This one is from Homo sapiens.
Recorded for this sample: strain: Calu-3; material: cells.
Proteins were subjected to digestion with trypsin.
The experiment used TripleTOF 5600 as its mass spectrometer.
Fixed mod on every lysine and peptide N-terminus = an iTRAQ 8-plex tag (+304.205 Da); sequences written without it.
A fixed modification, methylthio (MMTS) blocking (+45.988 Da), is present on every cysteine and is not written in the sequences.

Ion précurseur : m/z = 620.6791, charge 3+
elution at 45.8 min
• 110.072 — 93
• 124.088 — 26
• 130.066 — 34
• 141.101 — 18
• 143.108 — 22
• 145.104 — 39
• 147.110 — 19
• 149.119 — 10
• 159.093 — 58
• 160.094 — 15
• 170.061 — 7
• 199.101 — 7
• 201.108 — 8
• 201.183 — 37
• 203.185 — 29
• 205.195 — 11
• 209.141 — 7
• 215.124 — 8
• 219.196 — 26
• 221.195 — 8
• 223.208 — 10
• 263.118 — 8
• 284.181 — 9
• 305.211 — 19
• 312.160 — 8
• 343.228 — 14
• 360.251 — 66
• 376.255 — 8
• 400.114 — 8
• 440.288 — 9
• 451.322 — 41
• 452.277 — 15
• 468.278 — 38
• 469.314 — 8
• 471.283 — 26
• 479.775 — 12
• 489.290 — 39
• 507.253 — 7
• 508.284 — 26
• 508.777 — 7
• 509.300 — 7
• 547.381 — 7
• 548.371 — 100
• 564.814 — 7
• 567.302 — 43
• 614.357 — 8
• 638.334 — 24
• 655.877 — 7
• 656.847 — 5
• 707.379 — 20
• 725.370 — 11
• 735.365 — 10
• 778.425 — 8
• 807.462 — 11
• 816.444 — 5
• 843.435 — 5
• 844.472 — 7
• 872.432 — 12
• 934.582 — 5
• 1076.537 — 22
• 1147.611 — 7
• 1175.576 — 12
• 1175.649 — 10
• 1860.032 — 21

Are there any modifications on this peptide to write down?
Negative.

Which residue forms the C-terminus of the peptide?
K = lysine.

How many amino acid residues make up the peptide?
11 residues.

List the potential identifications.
{"FDASFFGVHPK": 0.99}

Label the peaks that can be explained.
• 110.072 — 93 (imm H)
• 124.088 — 26 (none)
• 130.066 — 34 (none)
• 141.101 — 18 (none)
• 143.108 — 22 (none)
• 145.104 — 39 (none)
• 147.110 — 19 (none)
• 149.119 — 10 (none)
• 159.093 — 58 (none)
• 160.094 — 15 (none)
• 170.061 — 7 (none)
• 199.101 — 7 (none)
• 201.108 — 8 (none)
• 201.183 — 37 (none)
• 203.185 — 29 (none)
• 205.195 — 11 (none)
• 209.141 — 7 (none)
• 215.124 — 8 (none)
• 219.196 — 26 (none)
• 221.195 — 8 (none)
• 223.208 — 10 (none)
• 263.118 — 8 (none)
• 284.181 — 9 (none)
• 305.211 — 19 (cleaved tag)
• 312.160 — 8 (none)
• 343.228 — 14 (none)
• 360.251 — 66 (none)
• 376.255 — 8 (none)
• 400.114 — 8 (none)
• 440.288 — 9 (none)
• 451.322 — 41 (y1)
• 452.277 — 15 (b1)
• 468.278 — 38 (none)
• 469.314 — 8 (none)
• 471.283 — 26 (none)
• 479.775 — 12 (none)
• 489.290 — 39 (none)
• 507.253 — 7 (none)
• 508.284 — 26 (none)
• 508.777 — 7 (none)
• 509.300 — 7 (none)
• 547.381 — 7 (none)
• 548.371 — 100 (y2)
• 564.814 — 7 (none)
• 567.302 — 43 (b2)
• 614.357 — 8 (none)
• 638.334 — 24 (b3)
• 655.877 — 7 (none)
• 656.847 — 5 (b9 2+)
• 707.379 — 20 (b4-H2O)
• 725.370 — 11 (b4)
• 735.365 — 10 (none)
• 778.425 — 8 (none)
• 807.462 — 11 (none)
• 816.444 — 5 (none)
• 843.435 — 5 (none)
• 844.472 — 7 (none)
• 872.432 — 12 (b5)
• 934.582 — 5 (none)
• 1076.537 — 22 (b7)
• 1147.611 — 7 (none)
• 1175.576 — 12 (b8)
• 1175.649 — 10 (none)
• 1860.032 — 21 (none)

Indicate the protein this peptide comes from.
Fatty acid synthase (FASN, P49327), residues 60 to 70.

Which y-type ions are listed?
y1 and y2.